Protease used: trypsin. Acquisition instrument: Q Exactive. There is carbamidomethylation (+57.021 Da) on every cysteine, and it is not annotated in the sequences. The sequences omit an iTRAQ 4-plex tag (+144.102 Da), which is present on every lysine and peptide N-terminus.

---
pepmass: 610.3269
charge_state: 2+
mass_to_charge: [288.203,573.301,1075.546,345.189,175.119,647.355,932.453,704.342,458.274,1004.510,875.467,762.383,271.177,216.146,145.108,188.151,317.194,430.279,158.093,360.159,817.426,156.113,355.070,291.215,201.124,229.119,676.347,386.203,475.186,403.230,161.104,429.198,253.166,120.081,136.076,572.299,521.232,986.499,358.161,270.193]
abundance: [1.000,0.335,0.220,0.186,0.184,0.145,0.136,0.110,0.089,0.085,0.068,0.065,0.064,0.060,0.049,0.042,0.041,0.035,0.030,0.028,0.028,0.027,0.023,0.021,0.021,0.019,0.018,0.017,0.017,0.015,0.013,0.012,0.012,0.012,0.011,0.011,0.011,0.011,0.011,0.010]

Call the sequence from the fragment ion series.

At charge 2+, a precursor m/z of 610.3269 gives a neutral mass of 1218.639 Da.

In the y series, reading runs from the C-terminus and begins at water plus a proton (19.018):
y1 175.119: +156.101 = R
y2 288.203: +113.084 = L/I
y3 403.230: +115.027 = D
y5 647.355: +244.125 = a gap that may be F + P, or L/I + M (this step gives no order)
y6 762.383: +115.028 = D
y7 875.467: +113.084 = L/I
y8 1004.510: +129.043 = E
How far from the last y ion to MH+? 215.14 = A with the terminal +144.10

The b series is read from the N-terminus and starts from a proton (1.007):
b1 216.146: +215.139 = A with the terminal +144.10
b2 345.189: +129.043 = E
b3 458.274: +113.085 = L/I
b4 573.301: +115.027 = D
b5 704.342: +131.041 = M
b6 817.426: +113.084 = L/I
b7 932.453: +115.027 = D
Gap from the last b ion to MH+ - H2O: 269.18 = a gap that may be L/I + R (this step gives no order)

The match is the peptide AEIDMLDIR. Its calculated mass is 1218.640 Da. The masses do not tell L from I, so that choice is not read from the ladders.

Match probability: 0.99
Fragment matches:
ion	m/z
y2+	288.203
b4+	573.301
b2+	345.189
y1+	175.119
y5+	647.355
b7+	932.453
b5+	704.342
b3+	458.274
y8+	1004.510
y7+	875.467
y6+	762.383
y2-NH3+	271.177
b1+	216.146
tag ion	145.108
a1+	188.151
a2+	317.194
a3+	430.279
y1-NH3+	158.093
IDM internal	360.159
b6+	817.426
ID-CO internal	201.124
ID internal	229.119
a5+	676.347
y3-NH3+	386.203
DMLD internal	475.186
y3+	403.230
y8-H2O+	986.499
EID internal	358.161
y2-H2O+	270.193